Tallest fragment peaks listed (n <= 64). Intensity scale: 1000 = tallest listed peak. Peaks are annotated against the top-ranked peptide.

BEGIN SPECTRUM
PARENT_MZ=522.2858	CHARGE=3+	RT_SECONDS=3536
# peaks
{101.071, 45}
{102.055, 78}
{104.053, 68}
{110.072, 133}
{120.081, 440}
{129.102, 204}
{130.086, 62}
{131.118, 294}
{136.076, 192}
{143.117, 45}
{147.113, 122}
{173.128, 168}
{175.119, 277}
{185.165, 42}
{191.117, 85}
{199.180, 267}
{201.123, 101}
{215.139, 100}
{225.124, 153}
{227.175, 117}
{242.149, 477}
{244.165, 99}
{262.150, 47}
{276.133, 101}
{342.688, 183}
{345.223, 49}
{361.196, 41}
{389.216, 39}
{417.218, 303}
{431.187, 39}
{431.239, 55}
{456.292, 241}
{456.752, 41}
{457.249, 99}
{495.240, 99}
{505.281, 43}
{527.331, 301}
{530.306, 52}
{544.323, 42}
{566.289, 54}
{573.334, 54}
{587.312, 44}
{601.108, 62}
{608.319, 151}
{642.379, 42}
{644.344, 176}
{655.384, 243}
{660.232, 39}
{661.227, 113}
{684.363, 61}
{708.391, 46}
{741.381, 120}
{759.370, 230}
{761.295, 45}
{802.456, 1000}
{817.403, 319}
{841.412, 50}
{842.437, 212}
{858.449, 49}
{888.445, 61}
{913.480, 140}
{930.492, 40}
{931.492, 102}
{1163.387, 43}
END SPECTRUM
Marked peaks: 175.12 = y1 +R | 417.22 = y3 +NQ | 530.31 = y4 +I | 644.34 = y5 +N | 759.37 = y6 +D | 858.45 = y7 +V | 495.24 = b4 | 608.32 = b5 +L | 841.41 = y7-NH3 | 431.24 = b4-CH4SO | 544.32 = b5-CH4SO | 566.29 = b10-NH3++ | 101.07 = imm(Q) | 104.05 = imm(M) | 110.07 = imm(H)
Match: M[Oxidation]PIHLVVDNINQR
Est. probability: 75%
Lower-ranked matches: MP[Oxidation]IHLVVDNINQR 15%
Same sequence; the site is what is uncertain.
Source protein: AT27838p (Dmel\CG14609, Q8T3W3)
Protein's organism: Drosophila melanogaster
Neutral mass: 1563.836 Da

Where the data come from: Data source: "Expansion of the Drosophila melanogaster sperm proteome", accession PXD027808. The analysed material came from Drosophila melanogaster. Proteolysis was carried out with trypsin. The experiment used Q Exactive as its mass spectrometer.